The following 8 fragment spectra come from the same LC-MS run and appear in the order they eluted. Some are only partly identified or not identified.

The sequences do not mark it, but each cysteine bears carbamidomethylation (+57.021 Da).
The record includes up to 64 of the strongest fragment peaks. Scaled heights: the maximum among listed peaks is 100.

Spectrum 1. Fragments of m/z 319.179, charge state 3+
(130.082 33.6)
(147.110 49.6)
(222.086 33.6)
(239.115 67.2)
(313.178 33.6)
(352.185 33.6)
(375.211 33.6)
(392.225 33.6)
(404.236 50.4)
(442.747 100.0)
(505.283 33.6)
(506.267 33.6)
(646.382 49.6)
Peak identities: y6 at 646.382, y7^2 +H at 392.225, y8^2 +T at 442.747, parent-H2O^3 at 313.178
Shortlist:
1. ATHLESGLK, probability 90%
Formula: C41H70N12O14
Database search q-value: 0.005

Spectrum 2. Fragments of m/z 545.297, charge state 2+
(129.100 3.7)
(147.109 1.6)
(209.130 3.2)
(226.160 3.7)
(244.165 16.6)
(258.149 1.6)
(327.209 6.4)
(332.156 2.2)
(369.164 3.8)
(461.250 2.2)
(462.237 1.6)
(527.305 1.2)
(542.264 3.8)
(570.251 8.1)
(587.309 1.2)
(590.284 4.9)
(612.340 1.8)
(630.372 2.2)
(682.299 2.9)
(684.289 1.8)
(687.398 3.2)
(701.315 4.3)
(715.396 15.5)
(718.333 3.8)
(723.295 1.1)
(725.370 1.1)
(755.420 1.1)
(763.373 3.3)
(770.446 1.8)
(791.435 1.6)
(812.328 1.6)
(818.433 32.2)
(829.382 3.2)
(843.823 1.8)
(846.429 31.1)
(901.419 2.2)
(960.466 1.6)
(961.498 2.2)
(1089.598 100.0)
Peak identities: y2 +PK at 244.165, y7 at 763.373, b3 +AVR at 327.209, b7 at 715.396, b8 +M at 846.429, a8 at 818.433
Shortlist:
1. AVRPYAGMPK, probability 90%
Formula: C49H80N14O12S
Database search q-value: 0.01

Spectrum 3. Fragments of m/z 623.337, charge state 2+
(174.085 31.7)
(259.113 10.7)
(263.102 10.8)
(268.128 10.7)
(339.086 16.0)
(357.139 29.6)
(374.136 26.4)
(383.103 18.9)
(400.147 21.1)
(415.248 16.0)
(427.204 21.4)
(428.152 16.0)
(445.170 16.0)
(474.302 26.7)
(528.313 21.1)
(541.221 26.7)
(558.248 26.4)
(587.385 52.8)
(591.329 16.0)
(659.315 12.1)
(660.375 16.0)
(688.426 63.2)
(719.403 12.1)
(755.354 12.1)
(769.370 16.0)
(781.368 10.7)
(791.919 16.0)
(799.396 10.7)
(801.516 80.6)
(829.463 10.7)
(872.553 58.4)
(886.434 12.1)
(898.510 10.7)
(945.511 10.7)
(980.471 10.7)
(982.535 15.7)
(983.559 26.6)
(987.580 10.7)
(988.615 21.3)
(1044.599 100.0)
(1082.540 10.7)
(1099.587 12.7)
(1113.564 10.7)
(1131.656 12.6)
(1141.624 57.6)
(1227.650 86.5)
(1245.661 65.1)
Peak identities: y4 at 474.302, y5 +L at 587.385, y6 +T at 688.426, y7 +L at 801.516, y8 +A at 872.553, y9 +D at 987.580, y10 +G at 1044.599, y11 +S at 1131.656, b4 at 374.136, b5 +A at 445.170, b6 +L at 558.248, b7 +T at 659.315, b11 at 1099.587, b5-NH3 at 428.152, b6-NH3 at 541.221, b8-NH3 at 755.354, b11-NH3 at 1082.540, a2 at 174.085
Shortlist:
1. NSGDALTLEVVK, probability 99%
Formula: C53H92N14O20
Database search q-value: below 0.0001

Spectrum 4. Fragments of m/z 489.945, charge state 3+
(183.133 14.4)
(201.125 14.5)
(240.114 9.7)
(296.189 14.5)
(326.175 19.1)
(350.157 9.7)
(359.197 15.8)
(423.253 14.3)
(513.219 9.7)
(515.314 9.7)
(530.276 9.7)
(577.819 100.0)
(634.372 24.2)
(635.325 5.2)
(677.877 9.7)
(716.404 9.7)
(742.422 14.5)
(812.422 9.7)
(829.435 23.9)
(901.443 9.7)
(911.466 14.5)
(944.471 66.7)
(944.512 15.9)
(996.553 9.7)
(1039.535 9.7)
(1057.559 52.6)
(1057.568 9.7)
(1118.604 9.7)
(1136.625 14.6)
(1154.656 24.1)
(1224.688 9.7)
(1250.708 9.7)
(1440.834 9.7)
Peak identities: y3 +PDK at 359.197, y6 +NLR at 742.422, y8 +DS at 944.471, y9 +L at 1057.568, y10^2 +P at 577.819, y12^2 +SI at 677.877, b2 +IS at 201.125, y7-NH3 at 812.422, y9-H2O at 1039.535, y10-H2O at 1136.625, int PLD at 326.175
Shortlist:
1. ISIPLDSNLRPDK, probability 99%
Formula: C64H110N18O21
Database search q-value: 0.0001

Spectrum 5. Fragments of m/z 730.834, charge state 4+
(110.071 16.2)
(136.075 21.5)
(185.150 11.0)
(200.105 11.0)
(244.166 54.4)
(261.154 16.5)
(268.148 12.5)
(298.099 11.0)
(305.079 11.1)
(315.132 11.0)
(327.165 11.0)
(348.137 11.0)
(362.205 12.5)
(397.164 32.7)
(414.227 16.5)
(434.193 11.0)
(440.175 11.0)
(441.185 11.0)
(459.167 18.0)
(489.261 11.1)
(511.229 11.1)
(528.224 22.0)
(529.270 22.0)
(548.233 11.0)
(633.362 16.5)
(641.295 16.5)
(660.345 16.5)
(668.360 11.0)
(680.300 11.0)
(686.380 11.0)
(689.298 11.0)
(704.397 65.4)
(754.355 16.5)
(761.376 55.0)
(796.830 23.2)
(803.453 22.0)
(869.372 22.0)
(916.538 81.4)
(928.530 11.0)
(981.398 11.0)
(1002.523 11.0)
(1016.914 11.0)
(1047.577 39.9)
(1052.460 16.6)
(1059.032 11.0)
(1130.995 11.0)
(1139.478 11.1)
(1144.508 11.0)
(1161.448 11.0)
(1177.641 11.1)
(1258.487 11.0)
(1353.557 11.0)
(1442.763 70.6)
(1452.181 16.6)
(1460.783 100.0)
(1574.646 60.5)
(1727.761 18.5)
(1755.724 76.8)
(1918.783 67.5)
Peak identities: y2 +PK at 244.166, y6 at 660.345, y7 +T at 761.376, y9 +LQ at 1002.523, b10 at 1139.478, b12^2 +HT at 689.298, b14^2 +NT at 796.830, b15 +Y at 1755.724, b16 +Y at 1918.783, b19^2 +LQT at 1130.995, b5-H2O at 548.233, b14-H2O at 1574.646, b15-H2O^2 at 869.372, imm. H at 110.071, imm. Y at 136.075
Shortlist:
1. TDTTFHAYDSHTNTYYLQTMDAVPK, probability 90%
Formula: C129H186N32O44S
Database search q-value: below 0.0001

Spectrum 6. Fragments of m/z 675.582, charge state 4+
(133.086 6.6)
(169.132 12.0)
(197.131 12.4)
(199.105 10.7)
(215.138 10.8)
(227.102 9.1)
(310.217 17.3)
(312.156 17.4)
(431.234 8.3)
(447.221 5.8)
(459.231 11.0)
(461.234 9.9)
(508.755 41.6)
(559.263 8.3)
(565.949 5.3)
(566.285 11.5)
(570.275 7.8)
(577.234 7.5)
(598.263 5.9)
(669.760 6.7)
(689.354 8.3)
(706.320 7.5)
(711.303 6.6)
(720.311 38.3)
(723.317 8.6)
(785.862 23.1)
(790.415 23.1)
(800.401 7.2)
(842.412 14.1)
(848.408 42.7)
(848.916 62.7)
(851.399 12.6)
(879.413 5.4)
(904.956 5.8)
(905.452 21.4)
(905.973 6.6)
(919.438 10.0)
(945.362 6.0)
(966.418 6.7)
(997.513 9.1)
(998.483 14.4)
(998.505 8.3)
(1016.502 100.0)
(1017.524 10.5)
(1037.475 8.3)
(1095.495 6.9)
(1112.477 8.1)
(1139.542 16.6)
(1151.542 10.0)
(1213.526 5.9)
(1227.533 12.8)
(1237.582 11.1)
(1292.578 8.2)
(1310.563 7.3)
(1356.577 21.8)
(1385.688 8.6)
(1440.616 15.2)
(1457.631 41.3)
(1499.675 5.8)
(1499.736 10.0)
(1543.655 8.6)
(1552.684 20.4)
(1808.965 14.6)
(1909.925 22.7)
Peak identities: y5 at 689.354, y6 +T at 790.415, y7 +E at 919.438, y8 +P at 1016.502, y8^2 at 508.755, y22^3 at 851.399, b11 at 1227.533, b12 +E at 1356.577, b13 +T at 1457.631, b14^2 +L at 785.862, b15^2 +L at 842.412, b17 +PE at 1909.925, y8-H2O at 998.505, b9-H2O at 1095.495, b13-H2O^2 at 720.311, b14-H2O at 1552.684, int PE-CO at 199.105, int TL at 215.138, int PE at 227.102, int PETLE at 570.275
Shortlist:
1. FPHLHSCFSGGETLLPETLENWK, probability 90%
Formula: C123H179N31O36S
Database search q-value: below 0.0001

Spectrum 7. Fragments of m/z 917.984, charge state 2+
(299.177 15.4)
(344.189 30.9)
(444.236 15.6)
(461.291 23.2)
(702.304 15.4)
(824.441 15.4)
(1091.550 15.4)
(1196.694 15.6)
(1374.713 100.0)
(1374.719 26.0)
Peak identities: y4 at 461.291, y12 at 1374.719, b12 at 1374.713
Shortlist:
1. AFELELSWVGELTKGR, probability 60%

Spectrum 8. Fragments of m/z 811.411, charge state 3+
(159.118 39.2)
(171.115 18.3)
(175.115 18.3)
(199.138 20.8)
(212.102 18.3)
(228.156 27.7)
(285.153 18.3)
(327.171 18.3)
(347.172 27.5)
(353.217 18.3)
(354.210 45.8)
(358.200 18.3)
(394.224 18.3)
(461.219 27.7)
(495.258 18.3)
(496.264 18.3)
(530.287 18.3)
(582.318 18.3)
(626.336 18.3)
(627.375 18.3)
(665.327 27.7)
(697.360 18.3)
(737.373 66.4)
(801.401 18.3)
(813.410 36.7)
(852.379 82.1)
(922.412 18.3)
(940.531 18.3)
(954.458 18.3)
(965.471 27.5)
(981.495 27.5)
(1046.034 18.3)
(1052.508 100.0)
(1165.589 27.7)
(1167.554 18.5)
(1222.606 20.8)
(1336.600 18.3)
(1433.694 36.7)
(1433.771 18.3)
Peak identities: y3 +GDR at 347.172, y4 +N at 461.219, y7 +DYL at 852.379, y8 +I at 965.471, y9 +S at 1052.508, y10 +L at 1165.589, y11 +G at 1222.606, y13 +PN at 1433.694, y14-H2O^2 at 801.401, b4-H2O at 353.217
Shortlist:
1. SVLASANLGWPNGLSIDYLNGDR, probability 90%
Formula: C107H166N30O35
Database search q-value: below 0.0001

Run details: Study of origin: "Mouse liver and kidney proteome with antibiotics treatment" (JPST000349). Species: Mus musculus. The sample: material: kidney. The sample was digested using trypsin. Run on TripleTOF 5600.